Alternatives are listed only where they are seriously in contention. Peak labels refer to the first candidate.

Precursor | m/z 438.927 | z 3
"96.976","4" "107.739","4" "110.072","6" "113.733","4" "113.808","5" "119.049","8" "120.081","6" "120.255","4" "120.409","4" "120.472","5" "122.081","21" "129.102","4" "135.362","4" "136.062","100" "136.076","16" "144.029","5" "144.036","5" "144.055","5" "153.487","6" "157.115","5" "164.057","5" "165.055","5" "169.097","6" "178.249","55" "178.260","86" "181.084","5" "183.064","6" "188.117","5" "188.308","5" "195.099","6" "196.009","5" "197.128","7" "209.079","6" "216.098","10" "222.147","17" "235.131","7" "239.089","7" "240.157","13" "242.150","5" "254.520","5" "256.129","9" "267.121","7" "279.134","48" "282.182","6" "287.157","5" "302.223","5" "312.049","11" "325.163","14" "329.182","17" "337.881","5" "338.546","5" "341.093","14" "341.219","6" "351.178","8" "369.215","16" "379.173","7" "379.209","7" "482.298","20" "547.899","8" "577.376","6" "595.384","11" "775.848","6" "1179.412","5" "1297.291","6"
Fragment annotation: 279.134 y2 | 256.129 b3 | 369.215 b4 | 482.298 b5 | 595.384 b6 | 577.376 b6-H2O | 341.219 a4 | 136.076 imm(Y)
Likeliest peptide: SPALLLSQLLPY - 0.85; else none of these - 0.15
Calculated monoisotopic mass: 1313.7595 Da | Explained intensity: 18% | Cleavages seen: 5 of 11 | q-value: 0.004 | Protein's organism: Homo sapiens | Termini: one end was not made by the enzyme

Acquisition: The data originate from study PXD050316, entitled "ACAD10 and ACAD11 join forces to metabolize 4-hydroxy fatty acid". Organism: Homo sapiens. Conditions of this sample: material: cell lysate affinity pull-down; extract: anti-HA pull-down. Enzyme: trypsin. Measured on Orbitrap Fusion Lumos (HCD).